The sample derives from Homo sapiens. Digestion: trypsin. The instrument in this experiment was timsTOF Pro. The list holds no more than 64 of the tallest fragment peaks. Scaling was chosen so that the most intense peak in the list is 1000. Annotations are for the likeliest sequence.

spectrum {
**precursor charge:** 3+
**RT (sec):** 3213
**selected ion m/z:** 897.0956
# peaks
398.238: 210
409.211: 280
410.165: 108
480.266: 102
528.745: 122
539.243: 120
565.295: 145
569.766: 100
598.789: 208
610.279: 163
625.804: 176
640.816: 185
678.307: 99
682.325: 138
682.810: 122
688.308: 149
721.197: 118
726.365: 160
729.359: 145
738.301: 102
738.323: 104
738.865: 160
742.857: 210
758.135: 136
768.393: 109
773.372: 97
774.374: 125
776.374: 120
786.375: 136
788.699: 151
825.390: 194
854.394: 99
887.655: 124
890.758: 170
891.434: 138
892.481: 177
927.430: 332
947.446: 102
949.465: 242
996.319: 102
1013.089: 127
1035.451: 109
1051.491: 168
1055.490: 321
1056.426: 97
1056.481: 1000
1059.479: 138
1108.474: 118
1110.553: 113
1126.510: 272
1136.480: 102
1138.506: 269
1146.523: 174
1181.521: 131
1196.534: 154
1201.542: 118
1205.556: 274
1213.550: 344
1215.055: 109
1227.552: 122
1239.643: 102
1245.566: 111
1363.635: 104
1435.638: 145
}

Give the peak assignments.
409.211 y3 +FDK, 927.430 y7, 1055.490 y8 +Q, 1126.510 y9 +A, 1213.550 y10 +S, 776.374 y13++ +PQL, 1059.479 y18++, 1146.523 y19++ +C[+71.0371], 1245.566 y21++ +PT, 398.238 b4, 774.374 b7 +C[+71.0371]TT, 1051.491 b9 +YN, 1138.506 b10 +S, 569.766 b10++, 1363.635 b12 +PQ, 682.325 b12++, 738.865 b13++ +L, 1196.534 y10-NH3, 773.372 b14-H2O++, 1205.556 b21-H2O++

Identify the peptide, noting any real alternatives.
AKPTC[+71.0371]TTYNSPQLSAQENFQFDK
Probability: 99%
Other contenders: n/a

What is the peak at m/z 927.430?
mz=927.430; ion=y7; description=the last 7 residues (ENFQFDK), charge 1+

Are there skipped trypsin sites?
No missed cleavages.

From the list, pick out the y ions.
y3, y7, y8, y9, y10, y13, y18, y19 and y21.

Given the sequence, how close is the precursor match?
The calculated value is m/z 897.0903, and the resulting error is +5.9 ppm.